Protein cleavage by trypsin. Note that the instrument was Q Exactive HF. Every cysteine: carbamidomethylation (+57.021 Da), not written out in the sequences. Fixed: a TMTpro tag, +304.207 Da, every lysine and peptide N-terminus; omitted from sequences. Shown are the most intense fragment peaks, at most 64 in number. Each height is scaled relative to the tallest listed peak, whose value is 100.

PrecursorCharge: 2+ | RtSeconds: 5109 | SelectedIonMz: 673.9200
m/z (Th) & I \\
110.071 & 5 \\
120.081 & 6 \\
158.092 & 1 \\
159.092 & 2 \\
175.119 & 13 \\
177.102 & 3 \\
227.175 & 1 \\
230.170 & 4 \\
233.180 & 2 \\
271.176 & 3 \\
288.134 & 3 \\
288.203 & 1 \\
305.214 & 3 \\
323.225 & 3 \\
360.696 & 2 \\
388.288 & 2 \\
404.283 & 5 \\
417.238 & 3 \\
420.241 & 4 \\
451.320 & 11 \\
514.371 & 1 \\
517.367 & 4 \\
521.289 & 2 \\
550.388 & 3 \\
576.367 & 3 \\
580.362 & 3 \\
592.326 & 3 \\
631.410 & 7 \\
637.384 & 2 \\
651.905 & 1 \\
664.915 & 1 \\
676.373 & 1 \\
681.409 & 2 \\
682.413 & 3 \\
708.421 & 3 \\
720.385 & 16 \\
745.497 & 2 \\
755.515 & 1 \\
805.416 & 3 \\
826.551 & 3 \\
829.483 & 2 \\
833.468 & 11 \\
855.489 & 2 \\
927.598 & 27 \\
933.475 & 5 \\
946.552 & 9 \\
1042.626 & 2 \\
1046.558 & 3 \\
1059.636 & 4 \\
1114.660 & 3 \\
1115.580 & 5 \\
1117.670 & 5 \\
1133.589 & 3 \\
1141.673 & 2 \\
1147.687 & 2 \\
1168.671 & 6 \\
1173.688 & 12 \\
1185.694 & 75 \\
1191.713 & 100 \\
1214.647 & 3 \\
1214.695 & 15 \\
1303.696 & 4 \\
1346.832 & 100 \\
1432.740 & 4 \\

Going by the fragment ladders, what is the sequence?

The precursor's neutral mass is 1345.825 Da, given m/z 673.9200 and charge 2+.

Beginning at water plus a proton (19.018), read the y ions from the C-terminus:
y1 175.119: +156.101 = R
y2 288.203: +113.084 = L/I
y4 514.371: +226.168 = possibly L/I + L/I
y6 755.515: +241.144 = possibly L/I + Q
y7 826.551: +71.036 = A
y8 927.598: +101.047 = T
Interval from the last y ion to the full peptide (MH+): 419.23 = D with the terminal +304.21

b ladder as read from the N-terminus, with a proton (1.007) as the base:
b1 420.241: +419.234 = D with the terminal +304.21
b2 521.289: +101.048 = T
b3 592.326: +71.037 = A
b4 720.385: +128.059 = Q
b5 833.468: +113.083 = L/I
b6 946.552: +113.084 = L/I
b7 1059.636: +113.084 = L/I
Interval from the last b ion to the full peptide (MH+ less H2O): 269.19 = possibly L/I + R

It matches DTAQILLLR, which is 1345.825 Da by calculation. These steps cannot tell L from I.

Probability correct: 99%
Fragment ions: 158.092 y1-NH3, 175.119 y1, 271.176 y2-NH3, 288.203 y2, 305.214 whole tag, 420.241 b1, 514.371 y4, 521.289 b2, 592.326 b3, 664.915 precursor-H2O(2+), 720.385 b4, 755.515 y6, 826.551 y7, 833.468 b5, 927.598 y8, 946.552 b6, 1059.636 b7, 1346.832 precursor